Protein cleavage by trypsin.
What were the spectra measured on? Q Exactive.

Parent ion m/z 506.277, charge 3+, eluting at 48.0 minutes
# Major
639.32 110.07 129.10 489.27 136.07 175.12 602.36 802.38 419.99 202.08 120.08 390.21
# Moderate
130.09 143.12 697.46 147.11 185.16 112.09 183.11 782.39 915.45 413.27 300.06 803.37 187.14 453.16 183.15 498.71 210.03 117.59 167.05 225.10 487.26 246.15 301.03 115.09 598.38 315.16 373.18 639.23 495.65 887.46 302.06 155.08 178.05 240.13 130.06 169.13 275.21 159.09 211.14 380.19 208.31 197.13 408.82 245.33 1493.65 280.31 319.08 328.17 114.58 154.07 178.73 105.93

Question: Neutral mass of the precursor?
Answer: M = (m/z − 1.00728) × 3 = 1515.809 Da.

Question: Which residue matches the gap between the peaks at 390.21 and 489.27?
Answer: That is a gap of 99.06, so it matches valine (V) (residue mass 99.07).

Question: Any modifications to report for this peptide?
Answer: No modification to report.

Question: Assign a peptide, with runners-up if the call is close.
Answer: RNGPVDYIIVTNR (secure)

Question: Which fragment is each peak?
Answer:
112.09 immonium R-NH3
136.07 immonium Y
175.12 y1
315.16 internal VTN
328.17 b3
373.18 y3-NH3
390.21 y3
489.27 y4
602.36 y5
639.32 b6
802.38 b7

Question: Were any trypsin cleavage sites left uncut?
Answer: 1 skipped, after R1.

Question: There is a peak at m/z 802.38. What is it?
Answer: m/z 802.38 is due to b7, that is, the first 7 residues (RNGPVDY), charge 1+.

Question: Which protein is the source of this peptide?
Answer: Metallo-beta-lactamase domain-containing protein (NITMOv2_1319, A0A0K2GAX6), residues 51 to 63.